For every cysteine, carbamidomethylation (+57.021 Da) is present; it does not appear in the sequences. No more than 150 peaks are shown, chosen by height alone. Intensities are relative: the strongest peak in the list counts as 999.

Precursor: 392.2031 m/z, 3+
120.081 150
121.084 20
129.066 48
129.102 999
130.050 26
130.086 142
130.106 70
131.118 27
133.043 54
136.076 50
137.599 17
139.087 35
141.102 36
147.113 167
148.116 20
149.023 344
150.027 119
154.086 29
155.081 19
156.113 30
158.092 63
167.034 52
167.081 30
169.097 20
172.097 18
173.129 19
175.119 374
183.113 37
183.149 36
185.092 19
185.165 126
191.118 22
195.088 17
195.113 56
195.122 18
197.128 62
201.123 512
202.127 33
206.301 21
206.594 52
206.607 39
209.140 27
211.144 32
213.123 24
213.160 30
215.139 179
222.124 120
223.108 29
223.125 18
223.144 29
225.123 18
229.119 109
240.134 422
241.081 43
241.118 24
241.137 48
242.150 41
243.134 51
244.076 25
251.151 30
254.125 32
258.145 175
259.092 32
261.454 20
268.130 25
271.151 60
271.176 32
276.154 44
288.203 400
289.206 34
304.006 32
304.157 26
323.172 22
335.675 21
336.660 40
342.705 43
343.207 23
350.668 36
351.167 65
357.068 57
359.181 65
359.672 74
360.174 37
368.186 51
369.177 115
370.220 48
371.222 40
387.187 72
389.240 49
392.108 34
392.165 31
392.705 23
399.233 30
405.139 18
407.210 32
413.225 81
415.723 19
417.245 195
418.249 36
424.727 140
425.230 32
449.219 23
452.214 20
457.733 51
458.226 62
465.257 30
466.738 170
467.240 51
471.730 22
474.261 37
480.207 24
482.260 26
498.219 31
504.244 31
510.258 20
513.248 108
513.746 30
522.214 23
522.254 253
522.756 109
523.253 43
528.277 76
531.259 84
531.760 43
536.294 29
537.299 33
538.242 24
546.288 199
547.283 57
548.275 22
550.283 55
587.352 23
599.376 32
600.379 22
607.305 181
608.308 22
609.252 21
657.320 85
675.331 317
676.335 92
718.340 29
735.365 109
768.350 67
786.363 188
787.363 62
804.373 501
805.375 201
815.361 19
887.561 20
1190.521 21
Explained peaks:
158.092,y1-17
175.119,y1
215.139,a2
225.123,b2-18
243.134,b2
271.176,y2-17
288.203,y2
289.206,y2 isotope
369.177,EKE-18 internal
387.187,EKE internal
399.233,y3-18
417.245,y3
418.249,y3 isotope
457.733,y7-18^2+
458.226,y7-17^2+
466.738,y7^2+
467.240,y7^2+ isotope
482.260,b4-18
522.254,y8-18^2+
522.756,y8-18^2+ isotope
523.253,y8-18^2+ 2nd isotope
528.277,y4-18
531.259,y8^2+
531.760,y8^2+ isotope
546.288,y4
657.320,y5-18
675.331,y5
676.335,y5 isotope
786.363,y6-18
787.363,y6-18 isotope
804.373,y6
805.375,y6 isotope
Putative IDs: {"LEKEEEEIR": "99%"}
Formula: C49H83N13O20
Monoisotopic mass: 1173.5877 Da
Error: -0.2 ppm
Matched intensity: 36%
Bonds covered: 8 of 8
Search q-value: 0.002
Organism: Homo sapiens
Order not fixed by the main ion series: none
Looks chimeric with: DLVLQGHHTR (3+, m/z 392.55): b2 229.119, y3 413.225, y4 550.283, y5 607.305, y6 735.365

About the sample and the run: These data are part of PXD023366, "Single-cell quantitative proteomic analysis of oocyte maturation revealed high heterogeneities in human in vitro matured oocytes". Origin (species): Homo sapiens. The sample: material: oocyte (single cell); time: germinal vesicle stage; treatment: none (immature). For digestion, trypsin was used. The measurements used Q Exactive HF as the mass spectrometer and HCD for fragmentation.